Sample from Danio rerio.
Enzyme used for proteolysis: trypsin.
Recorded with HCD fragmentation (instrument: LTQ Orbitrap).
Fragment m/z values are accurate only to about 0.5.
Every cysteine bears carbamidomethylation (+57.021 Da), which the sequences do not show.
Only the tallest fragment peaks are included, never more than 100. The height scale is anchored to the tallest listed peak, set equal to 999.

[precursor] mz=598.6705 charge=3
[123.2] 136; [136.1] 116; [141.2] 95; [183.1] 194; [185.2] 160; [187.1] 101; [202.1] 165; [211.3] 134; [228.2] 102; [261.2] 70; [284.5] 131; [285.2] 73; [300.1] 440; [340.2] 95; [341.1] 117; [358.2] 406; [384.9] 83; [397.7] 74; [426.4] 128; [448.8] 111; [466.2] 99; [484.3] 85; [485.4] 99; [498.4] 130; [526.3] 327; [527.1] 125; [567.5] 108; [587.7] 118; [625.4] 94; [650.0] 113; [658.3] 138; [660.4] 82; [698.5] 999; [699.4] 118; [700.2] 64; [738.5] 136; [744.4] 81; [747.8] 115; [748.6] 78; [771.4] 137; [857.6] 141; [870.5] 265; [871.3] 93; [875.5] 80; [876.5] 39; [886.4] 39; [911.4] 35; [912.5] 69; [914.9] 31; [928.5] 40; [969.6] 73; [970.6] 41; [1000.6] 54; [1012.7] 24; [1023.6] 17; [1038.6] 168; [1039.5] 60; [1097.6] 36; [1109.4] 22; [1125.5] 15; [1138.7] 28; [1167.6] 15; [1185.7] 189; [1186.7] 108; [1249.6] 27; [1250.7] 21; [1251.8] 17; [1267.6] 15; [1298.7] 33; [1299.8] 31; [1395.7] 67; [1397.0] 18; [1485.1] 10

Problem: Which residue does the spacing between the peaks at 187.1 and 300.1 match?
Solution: Spacing 113.0 -> leucine or isoleucine (L/I), residue mass 113.1.

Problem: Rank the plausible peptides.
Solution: ADIVPIFYHLVPAPNK (confidence 99%)

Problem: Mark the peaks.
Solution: {"136.1": "imm. Y", "187.1": "b2", "261.2": "y2", "300.1": "b3", "340.2": "y3-H2O", "341.1": "y3-NH3", "358.2": "y3", "466.2": "y12³⁺", "526.3": "y5", "527.1": "y5+i", "625.4": "y6", "650.0": "y11²⁺", "698.5": "y12²⁺", "738.5": "y7", "747.8": "y13²⁺", "875.5": "y8", "876.5": "y8+i", "1038.6": "y9", "1039.5": "y9+i", "1185.7": "y10", "1186.7": "y10+i", "1298.7": "y11", "1299.8": "y11+i", "1395.7": "y12"}

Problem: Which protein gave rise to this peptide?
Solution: Tripeptidyl-peptidase 2 (tpp2, A0A8M1RJV2), residues 985 to 1000.